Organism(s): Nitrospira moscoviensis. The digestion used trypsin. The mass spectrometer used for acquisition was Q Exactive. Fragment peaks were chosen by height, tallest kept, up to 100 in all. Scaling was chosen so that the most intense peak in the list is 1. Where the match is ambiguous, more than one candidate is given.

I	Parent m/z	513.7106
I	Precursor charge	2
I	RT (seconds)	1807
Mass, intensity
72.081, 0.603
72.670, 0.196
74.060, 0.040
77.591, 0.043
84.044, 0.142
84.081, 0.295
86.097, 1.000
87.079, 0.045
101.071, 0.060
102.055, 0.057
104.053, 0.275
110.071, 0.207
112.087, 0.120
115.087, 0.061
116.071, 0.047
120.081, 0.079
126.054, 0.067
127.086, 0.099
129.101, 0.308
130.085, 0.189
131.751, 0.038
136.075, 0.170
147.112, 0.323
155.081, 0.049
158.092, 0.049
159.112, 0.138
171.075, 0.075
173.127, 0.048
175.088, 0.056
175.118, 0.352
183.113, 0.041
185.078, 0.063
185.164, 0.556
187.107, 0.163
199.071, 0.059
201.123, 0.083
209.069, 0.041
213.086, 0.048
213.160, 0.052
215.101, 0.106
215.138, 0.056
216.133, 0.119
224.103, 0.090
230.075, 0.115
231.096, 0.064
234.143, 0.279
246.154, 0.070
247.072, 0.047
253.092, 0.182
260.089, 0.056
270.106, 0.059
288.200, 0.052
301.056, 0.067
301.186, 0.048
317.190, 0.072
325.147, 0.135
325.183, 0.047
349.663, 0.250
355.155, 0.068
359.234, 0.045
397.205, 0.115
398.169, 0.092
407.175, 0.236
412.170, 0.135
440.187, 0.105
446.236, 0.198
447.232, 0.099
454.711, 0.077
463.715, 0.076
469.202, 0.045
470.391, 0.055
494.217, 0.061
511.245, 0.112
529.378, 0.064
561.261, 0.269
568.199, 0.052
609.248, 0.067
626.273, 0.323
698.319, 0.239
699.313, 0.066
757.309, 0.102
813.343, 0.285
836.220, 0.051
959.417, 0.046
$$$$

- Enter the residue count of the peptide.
  It has 9 residues.

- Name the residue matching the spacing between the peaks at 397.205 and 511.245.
  Delta = 114.040; match: asparagine (N) (residue mass 114.043).

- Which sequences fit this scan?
  * (-17.03)-QSAMDNYSK (0.99)

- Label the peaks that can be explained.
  {"84.044": "a1", "84.081": "Imm-K-NH3", "101.071": "Imm-Q", "104.053": "Imm-M", "129.101": "y1-H2O", "130.085": "y1-NH3", "136.075": "Imm-Y", "147.112": "y1", "171.075": "a2", "199.071": "b2", "216.133": "y2-H2O", "234.143": "y2", "270.106": "b3", "397.205": "y3", "494.217": "y4-NH3", "511.245": "y4", "609.248": "y5-NH3", "626.273": "y5", "757.309": "y6"}

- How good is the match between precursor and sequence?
  Using the theoretical m/z of 513.7135, one obtains an error of -5.6 ppm.

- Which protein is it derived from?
  Uncharacterized protein (NITMOv2_4861, A0A0K2GK44), residues 317 to 325.

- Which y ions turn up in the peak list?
  y1, y2, y3, y4, y5 and y6.

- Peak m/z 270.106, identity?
  That's b3 at m/z 270.106, in other words the first 3 residues (QSA), charge 1+.